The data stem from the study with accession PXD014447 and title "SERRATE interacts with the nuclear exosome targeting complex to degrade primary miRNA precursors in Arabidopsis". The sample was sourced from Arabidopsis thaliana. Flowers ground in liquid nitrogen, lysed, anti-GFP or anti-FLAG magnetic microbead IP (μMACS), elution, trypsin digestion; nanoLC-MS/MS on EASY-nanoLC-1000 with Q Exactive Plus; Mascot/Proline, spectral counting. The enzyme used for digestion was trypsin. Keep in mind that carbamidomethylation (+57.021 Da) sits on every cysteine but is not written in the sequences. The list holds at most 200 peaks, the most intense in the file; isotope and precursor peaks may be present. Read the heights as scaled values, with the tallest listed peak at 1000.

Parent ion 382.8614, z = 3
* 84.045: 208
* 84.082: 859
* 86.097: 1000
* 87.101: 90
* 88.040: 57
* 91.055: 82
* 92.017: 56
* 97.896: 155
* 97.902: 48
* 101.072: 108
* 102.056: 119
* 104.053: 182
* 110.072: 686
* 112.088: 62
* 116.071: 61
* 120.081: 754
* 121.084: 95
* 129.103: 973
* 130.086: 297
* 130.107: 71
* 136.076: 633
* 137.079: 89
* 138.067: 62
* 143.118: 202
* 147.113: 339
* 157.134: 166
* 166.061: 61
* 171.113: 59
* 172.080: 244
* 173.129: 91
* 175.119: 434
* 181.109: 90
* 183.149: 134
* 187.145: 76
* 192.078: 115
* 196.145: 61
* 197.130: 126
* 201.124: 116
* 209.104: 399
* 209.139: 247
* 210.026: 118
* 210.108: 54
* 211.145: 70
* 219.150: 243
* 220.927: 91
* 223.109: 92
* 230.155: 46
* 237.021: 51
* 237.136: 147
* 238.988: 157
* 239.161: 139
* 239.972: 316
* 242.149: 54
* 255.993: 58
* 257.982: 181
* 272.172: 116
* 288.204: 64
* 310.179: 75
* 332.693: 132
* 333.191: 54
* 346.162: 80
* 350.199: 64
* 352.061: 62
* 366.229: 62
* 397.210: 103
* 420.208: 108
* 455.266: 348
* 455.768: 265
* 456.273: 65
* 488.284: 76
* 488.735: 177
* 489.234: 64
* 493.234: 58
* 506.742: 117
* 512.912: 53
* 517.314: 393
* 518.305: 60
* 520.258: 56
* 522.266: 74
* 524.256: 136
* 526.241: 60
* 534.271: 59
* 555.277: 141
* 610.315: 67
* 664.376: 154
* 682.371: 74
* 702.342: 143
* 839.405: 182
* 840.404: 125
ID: VAHHFGTSYK, probability 99%
Calculated mass: 1145.5618 Da
Precursor mass error: +0.5 ppm
Annotated peaks: imm(K-NH3) 84.08, imm(H) 110.07, imm(F) 120.08, imm(F) isotope 121.08, y(1)-H2O 129.10, y(1)-NH3 130.09, y(1)-H2O isotope 130.11, imm(Y) 136.08, imm(Y) isotope 137.08, a(2) 143.12, y(1) 147.11, b(2) 171.11, y(2) 310.18, internal AHH 346.16, y(3) 397.21, y(7)++ 420.21, y(8)++ 488.74, y(8)++ isotope 489.23, internal AHHF 493.23, y(9)++ 524.26, y(5) 555.28, y(6) 702.34, y(7) 839.41, y(7) isotope 840.40